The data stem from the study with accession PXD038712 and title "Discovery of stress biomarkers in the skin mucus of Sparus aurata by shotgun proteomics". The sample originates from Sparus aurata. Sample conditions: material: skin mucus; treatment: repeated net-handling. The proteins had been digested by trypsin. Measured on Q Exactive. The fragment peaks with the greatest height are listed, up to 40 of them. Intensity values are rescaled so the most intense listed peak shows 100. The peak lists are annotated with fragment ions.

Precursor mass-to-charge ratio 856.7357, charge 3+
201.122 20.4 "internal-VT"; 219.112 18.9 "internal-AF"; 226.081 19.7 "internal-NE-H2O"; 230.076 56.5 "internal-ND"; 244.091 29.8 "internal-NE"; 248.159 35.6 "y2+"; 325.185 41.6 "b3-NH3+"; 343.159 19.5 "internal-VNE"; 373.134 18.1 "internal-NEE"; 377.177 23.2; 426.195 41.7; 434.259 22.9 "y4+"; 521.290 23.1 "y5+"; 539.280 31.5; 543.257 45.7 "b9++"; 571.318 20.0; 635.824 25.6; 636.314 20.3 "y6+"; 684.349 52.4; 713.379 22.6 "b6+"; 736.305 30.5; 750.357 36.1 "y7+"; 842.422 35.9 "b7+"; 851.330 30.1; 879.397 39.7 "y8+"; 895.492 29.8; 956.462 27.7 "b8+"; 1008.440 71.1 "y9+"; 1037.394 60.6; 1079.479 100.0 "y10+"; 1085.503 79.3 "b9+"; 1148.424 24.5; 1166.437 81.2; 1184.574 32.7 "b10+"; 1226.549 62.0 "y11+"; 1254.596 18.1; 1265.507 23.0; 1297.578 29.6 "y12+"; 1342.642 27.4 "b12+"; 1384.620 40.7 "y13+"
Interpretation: KVNEELENEVSAFAEENDSSVTK (almost certain, 99%)
Mods: none
Calculated monoisotopic mass: 2567.1875 Da
Bond coverage: 15 of 22
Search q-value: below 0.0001
Taxon: Sparus aurata